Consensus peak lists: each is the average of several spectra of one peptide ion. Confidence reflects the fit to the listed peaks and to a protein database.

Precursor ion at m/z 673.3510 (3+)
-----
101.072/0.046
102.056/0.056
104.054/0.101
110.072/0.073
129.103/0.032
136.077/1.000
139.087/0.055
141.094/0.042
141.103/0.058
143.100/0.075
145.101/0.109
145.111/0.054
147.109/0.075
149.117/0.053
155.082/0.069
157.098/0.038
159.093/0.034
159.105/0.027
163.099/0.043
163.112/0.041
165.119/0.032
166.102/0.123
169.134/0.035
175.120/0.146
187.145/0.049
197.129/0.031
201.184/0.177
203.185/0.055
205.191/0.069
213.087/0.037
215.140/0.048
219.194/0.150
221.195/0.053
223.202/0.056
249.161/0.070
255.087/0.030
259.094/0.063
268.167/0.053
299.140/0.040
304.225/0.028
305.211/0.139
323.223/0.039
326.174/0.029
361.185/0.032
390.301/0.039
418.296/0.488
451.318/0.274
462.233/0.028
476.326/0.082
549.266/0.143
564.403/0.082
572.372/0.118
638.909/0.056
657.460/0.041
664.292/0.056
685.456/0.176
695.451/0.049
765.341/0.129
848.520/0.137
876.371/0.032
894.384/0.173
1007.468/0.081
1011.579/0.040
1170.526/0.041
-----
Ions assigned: 136.08: Y immonium, 418.30: b1, 685.46: b4, 894.38: y8, 175.12: y1, 549.27: y5, 305.21: cleaved tag, 848.52: b5, 765.34: y7, 572.37: b3, 1007.47: y9, 155.08: internal PG, 664.29: y6, 102.06: E immonium, 268.17: internal PGL, 657.46: a4, 1170.53: y10, 1011.58: b6, 390.30: a1, 876.37: y8-H2O, 361.19: y3, 462.23: y4
Peptide matches:
1) [iTRAQ8plex]-LPGLYYIETDSTGER 99%
PTMs: an iTRAQ 8-plex tag on the N-terminus
Monoisotopic mass: 2017.0311 Da
Matched intensity: 54%
Backbone bonds with an ion: 12 of 14
Taxon: Escherichia coli
Residues the ladder does not order: P2-G3, G13-E14

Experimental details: Taxonomy: Escherichia coli. The fragmentation method was HCD.